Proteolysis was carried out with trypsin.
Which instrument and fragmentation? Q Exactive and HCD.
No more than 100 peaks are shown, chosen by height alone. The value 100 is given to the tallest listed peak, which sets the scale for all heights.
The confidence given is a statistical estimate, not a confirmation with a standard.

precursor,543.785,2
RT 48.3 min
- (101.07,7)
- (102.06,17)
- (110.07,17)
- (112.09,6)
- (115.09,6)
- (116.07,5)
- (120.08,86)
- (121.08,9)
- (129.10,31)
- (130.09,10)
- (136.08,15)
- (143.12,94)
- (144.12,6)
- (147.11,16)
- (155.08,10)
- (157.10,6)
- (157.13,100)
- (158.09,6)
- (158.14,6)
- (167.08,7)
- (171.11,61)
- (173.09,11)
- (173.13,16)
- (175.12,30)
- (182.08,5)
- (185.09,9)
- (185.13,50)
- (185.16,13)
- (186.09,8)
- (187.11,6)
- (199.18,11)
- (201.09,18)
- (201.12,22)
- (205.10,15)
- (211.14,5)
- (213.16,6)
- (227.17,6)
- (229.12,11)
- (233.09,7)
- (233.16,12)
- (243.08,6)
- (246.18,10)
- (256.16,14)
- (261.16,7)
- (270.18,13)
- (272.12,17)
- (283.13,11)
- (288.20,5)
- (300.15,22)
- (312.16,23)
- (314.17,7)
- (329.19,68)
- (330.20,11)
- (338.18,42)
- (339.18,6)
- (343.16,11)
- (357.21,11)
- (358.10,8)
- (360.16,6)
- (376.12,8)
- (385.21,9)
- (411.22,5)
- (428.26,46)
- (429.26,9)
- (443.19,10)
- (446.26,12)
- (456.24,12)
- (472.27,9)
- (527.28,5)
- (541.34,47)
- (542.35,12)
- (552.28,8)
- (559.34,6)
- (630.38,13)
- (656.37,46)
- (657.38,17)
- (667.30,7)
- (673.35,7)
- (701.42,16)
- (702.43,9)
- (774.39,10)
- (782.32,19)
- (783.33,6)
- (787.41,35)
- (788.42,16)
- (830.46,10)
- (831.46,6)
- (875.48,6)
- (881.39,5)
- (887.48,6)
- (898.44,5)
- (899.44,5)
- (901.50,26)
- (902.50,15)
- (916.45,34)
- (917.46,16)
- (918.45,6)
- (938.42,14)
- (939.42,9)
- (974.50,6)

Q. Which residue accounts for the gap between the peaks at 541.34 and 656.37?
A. Between the peaks lies a gap of 115.03, matching aspartate (D), for which the residue mass is 115.03.

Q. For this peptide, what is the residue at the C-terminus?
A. Arginine (R)

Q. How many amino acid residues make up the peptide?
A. 10 residues in total.

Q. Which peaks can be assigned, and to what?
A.
102.06 imm E
112.09 imm R-NH3
143.12 a2
144.12 a2 isotope
158.09 y1-NH3
171.11 b2
175.12 y1
300.15 b3
312.16 y3-NH3
329.19 y3
330.20 y3 isotope
358.10 int. EMD-H2O
360.16 int. VEM
376.12 int. EMD
385.21 y7-H2O++
428.26 y4
429.26 y4 isotope
541.34 y5
542.35 y5 isotope
656.37 y6
657.38 y6 isotope
787.41 y7
788.42 y7 isotope
898.44 y8-H2O
899.44 y8-H2O isotope
916.45 y8
917.46 y8 isotope
918.45 y8 2nd isotope

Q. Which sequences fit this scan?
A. AVEMDIVPGR
Certainty: very high, 99%
Also possible: none in contention

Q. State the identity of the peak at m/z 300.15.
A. m/z 300.15 represents b3, namely the first 3 residues (AVE), charge 1+.

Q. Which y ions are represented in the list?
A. y1, y3, y4, y5, y6, y7 and y8.

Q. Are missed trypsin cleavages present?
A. None.